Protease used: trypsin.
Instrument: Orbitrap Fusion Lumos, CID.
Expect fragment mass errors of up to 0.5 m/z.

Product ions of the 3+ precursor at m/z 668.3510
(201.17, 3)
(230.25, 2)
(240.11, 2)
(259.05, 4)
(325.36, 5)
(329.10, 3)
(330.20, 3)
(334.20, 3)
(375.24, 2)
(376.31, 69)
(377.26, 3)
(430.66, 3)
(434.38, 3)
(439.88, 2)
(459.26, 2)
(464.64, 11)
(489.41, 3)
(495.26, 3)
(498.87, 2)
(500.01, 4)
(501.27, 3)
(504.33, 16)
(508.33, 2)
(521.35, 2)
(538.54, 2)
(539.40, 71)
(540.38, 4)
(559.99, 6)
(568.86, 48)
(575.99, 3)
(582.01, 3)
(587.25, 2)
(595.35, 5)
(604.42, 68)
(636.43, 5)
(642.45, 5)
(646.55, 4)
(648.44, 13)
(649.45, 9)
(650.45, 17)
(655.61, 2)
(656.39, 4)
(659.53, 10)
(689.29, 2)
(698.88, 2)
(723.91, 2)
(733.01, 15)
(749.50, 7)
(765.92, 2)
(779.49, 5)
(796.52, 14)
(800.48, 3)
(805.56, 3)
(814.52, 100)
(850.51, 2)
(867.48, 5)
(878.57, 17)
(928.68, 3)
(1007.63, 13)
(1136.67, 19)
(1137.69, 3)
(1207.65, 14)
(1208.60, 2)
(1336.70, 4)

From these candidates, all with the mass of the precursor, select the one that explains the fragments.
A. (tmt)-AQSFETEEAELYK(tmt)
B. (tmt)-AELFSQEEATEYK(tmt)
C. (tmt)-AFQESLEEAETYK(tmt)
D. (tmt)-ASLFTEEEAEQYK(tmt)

Answer: D
Matches (b and y ions) = 2 for A, 4 for B, 4 for C and 15 for D.

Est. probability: 99%
Identified fragments: 376.31 [y1]; 539.40 [y2]; 796.52 [y4]; 867.48 [y5]; 434.38 [y5^2]; 498.87 [y6^2]; 501.27 [b3]; 648.44 [b4]; 749.50 [b5]; 878.57 [b6]; 1007.63 [b7]; 504.33 [b7^2]; 1136.67 [b8]; 568.86 [b8^2]; 1207.65 [b9]; 604.42 [b9^2]; 1336.70 [b10]; 733.01 [b11^2]; 814.52 [b12^2]; 521.35 [y2-H2O]; 650.45 [y3-NH3]; 779.49 [y4-NH3]; 595.35 [b9-H2O^2]; 723.91 [b11-H2O^2]; 805.56 [b12-H2O^2]; 377.26 [y1 13C]; 540.38 [y2 13C]; 1137.69 [b8 13C]; 1208.60 [b9 13C]